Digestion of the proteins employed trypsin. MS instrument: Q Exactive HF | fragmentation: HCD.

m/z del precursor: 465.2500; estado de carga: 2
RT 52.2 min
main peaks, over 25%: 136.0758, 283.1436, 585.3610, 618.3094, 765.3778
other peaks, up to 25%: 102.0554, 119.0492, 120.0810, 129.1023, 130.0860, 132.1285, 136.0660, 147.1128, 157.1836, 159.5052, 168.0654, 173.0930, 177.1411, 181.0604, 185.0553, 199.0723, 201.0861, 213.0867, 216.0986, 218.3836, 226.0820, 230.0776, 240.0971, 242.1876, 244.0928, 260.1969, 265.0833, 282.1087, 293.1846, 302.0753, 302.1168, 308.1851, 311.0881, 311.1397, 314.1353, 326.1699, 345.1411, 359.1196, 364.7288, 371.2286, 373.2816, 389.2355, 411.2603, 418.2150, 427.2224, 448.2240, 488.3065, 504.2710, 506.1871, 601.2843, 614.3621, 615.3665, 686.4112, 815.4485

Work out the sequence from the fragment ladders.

Precursor neutral mass is 928.485 Da (m/z 465.2500, charge state 2+).

y series, C-terminal end first, starting from the mass of water plus a proton (19.018):
y1 147.1128: +128.0950 = K
y2 260.1969: +113.0841 = L/I
y3 373.2816: +113.0847 = L/I
y4 488.3065: +115.0249 = D
y5 585.3610: +97.0545 = P
y6 686.4112: +101.0502 = T
y7 815.4485: +129.0373 = E
Step from the final y ion to the whole peptide (MH+): 114.04 = N

b series (read from the N-terminus; start 1.007, a proton):
b2 244.0928: +243.0855 = a gap (could be D + Q, or E + N, or G + W, in either order)
b3 345.1411: +101.0483 = T

Matched to NETPDILK, 928.487 Da calc. The masses do not tell L from I, so that choice is not read from the ladders.

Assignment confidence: firm, 99%
Fragment annotation: 147.1128 y(1); 260.1969 y(2); 373.2816 y(3); 488.3065 y(4); 585.3610 y(5); 293.1846 y(5)^2+; 686.4112 y(6); 815.4485 y(7); 244.0928 b(2); 345.1411 b(3); 129.1023 y(1)-H2O; 130.0860 y(1)-NH3; 242.1876 y(2)-H2O; 226.0820 b(2)-H2O; 765.3778 b(7)-H2O; 216.0986 a(2); 314.1353 internal TPD; 326.1699 internal PDI; 427.2224 internal TPDI; 102.0554 Imm-E